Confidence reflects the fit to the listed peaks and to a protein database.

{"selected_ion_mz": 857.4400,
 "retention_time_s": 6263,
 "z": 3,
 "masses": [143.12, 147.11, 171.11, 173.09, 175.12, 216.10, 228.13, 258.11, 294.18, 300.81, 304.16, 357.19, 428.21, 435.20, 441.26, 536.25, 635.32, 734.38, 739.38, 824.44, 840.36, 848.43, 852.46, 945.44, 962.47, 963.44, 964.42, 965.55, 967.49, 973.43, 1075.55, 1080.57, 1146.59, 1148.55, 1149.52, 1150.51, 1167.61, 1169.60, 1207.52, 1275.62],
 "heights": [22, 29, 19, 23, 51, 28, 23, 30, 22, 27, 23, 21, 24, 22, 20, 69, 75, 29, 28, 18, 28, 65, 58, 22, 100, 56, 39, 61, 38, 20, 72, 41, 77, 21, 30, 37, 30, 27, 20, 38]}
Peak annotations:
ion	m/z
y1	175.12
internal-SQ	216.10
b2	228.13
internal-QE	258.11
y2	304.16
internal-EALN	428.21
y3	435.20
b4	441.26
y4	536.25
y5	635.32
y6	734.38
b15-H2O^2	739.38
y7	848.43
y8-NH3	945.44
y8	962.47
b10	967.49
y9	1075.55
b11	1080.57
y10	1146.59
b12	1167.61
y11	1275.62
Candidate sequences: {"LNGRPVGEGSLSQEALNNVVTMER": "confident, 99%"}
Molecular formula: C106H180N34O38S; Calculated monoisotopic mass: 2569.2918 Da; Matched intensity: 61%; Bonds covered: 16 of 23; Protein: Solute carrier family 22 member 7 (Slc22a7, Q5RLM2)

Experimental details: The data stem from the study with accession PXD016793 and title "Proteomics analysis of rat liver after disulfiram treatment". The sample was obtained from Rattus norvegicus. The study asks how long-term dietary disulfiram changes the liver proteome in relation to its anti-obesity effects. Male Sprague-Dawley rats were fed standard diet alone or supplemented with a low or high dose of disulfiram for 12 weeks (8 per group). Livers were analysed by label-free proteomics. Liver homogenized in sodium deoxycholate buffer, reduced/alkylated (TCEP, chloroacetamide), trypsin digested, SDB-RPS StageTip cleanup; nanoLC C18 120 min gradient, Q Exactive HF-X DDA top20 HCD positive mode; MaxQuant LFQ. Sample conditions: strain: Sprague-Dawley; material: liver; treatment: disulfiram; dose: 100 mg/kg body weight; medium: standard diet; time: 12 weeks. Proteins were digested with trypsin. Fragmentation method: HCD.